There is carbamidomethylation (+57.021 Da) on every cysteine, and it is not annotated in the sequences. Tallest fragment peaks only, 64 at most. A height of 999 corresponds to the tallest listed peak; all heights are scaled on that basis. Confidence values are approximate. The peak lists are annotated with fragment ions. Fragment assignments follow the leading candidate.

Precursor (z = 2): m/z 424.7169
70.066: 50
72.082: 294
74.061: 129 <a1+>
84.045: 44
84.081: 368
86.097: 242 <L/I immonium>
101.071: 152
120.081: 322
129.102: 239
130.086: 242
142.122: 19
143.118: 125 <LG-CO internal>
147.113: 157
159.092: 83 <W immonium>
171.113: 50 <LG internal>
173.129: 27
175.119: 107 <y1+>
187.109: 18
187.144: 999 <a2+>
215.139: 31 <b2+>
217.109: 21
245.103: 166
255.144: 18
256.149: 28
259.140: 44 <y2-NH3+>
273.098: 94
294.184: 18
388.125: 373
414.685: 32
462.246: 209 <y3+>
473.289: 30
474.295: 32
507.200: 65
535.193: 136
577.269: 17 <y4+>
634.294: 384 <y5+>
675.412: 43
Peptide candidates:
* TLGDWTR (near certain)
Molecular formula: C37H57N11O12
Error: +0.5 ppm
Matched intensity: 45%
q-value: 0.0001
Residues whose order the peaks leave open: T1-L2, W5-T6

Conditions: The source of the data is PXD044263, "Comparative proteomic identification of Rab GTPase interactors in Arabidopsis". Sampled organism(s): Arabidopsis thaliana. Conditions of this sample: strain: Col-0; material: roots; treatment: naphthyl acetic acid; dose: 5 µM; time: 3 days after treatment (17 days growth); medium: 0.3x Murashige and Skoog, 1% sucrose, liquid; extract: anti-GFP co-immunoprecipitation of crosslinked microsomes. Protease for the digest: trypsin. Instrument: Q Exactive.